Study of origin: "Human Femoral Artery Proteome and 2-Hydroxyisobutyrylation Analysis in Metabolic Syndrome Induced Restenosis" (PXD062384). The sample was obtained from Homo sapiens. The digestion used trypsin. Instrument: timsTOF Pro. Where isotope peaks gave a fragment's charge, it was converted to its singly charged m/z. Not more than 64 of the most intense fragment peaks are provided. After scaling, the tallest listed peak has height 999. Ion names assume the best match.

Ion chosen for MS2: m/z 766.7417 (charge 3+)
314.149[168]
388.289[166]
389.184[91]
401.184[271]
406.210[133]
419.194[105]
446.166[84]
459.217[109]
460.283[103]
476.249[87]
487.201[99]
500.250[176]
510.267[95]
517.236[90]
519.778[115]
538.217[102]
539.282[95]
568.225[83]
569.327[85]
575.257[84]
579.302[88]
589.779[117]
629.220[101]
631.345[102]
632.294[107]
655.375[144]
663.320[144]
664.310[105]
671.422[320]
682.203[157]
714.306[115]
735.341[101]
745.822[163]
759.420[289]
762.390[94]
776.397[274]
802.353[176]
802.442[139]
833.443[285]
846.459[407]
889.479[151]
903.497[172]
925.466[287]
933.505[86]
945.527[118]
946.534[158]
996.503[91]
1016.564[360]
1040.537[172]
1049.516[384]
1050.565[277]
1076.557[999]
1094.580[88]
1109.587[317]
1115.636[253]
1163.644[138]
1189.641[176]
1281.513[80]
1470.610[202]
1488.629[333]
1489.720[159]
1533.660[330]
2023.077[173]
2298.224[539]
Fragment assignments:
ion	m/z
y9	1076.557
p	2298.224
y5	671.422
b9	1109.587
b7	925.466
y10	1189.641
y3	388.289
b6^2	406.210
b8^2	519.778
b11-H2O^2	631.345
y8^2	510.267
What it could be:
  IYGKWYNLAIGSTC[Carbamidomethyl]PWLKK: 90%
Modified residues: carbamidomethylation on C14
Formula: C110H164N26O26S
Precursor mass error: +0.1 ppm
Matched intensity: 28%
Bonds covered: 8 of 18
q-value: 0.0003
Taxon: Homo sapiens
Measured neutral mass: 2297.203 Da